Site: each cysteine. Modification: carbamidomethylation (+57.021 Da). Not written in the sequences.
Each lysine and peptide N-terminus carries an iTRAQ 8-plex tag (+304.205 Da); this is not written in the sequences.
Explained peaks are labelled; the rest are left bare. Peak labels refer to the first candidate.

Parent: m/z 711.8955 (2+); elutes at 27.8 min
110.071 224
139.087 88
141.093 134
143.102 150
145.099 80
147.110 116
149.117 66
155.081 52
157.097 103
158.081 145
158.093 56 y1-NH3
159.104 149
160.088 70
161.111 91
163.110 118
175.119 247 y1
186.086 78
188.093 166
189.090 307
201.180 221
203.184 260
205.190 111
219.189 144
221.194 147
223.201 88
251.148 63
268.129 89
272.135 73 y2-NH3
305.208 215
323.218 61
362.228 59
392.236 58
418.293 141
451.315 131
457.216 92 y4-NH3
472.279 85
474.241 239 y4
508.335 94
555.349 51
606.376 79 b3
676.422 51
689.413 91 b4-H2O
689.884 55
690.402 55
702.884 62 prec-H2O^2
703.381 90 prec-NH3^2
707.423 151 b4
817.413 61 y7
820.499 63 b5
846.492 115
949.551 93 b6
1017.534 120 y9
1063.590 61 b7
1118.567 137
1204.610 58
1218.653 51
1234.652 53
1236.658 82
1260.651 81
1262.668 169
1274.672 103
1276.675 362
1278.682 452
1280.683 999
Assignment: TSLTIENANR
Estimated confidence: 99%
Elemental formula: C52[13C]7H103N18[15N]O21
Theoretical neutral mass: 1421.7781 Da
Error: -1.2 ppm
Share of listed intensity explained: 18%

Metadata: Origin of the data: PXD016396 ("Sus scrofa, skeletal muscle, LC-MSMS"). The sample comes from Sus scrofa domesticus. Recorded for this sample: run type: fraction series; strain: Duroc x Landrace x Large White crossbred; material: longissimus dorsi skeletal muscle; multiplexed diets: control (1.31% lysine), lysine deficiency (0.83% lysine), lysine rescue, pooled reference; fraction: 12. Proteins were subjected to digestion with trypsin. Spectra were acquired by HCD fragmentation; the instrument was Orbitrap Fusion.